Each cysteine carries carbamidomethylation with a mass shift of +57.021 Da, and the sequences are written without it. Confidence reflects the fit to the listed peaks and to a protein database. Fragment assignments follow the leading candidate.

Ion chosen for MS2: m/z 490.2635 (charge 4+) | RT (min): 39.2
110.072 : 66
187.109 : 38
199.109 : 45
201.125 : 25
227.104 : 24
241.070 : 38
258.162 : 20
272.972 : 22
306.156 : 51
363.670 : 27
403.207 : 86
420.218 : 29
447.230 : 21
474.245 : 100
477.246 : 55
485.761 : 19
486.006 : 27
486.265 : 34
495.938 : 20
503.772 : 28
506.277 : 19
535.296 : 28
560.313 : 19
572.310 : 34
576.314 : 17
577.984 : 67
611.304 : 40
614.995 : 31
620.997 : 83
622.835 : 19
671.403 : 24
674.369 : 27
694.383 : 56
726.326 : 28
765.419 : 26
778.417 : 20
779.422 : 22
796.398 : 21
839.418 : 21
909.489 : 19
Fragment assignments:
y4	403.207
y5	474.245
y6	611.304
y6^2	306.156
y7	726.326
y7^2	363.670
y8	839.418
y15^3	535.296
y16^3	577.984
y17^3	620.997
b2	227.104
b8^2	447.230
b9^2	503.772
b10^2	560.313
b12^2	674.369
a2	199.109
parent-H2O^4	485.761
parent-NH3^4	486.006
Imm-H	110.072
Ranking: {"PEQLRPGDLILDHAGGNR": "99%"}
Mods: none
Calculated mass: 1957.0130 Da
Matched intensity: 58%
Cleavages seen: 10 of 17
Species: Homo sapiens
Measured neutral mass: 1957.025 Da

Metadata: Organism(s): Homo sapiens. Fragmentation mode: HCD.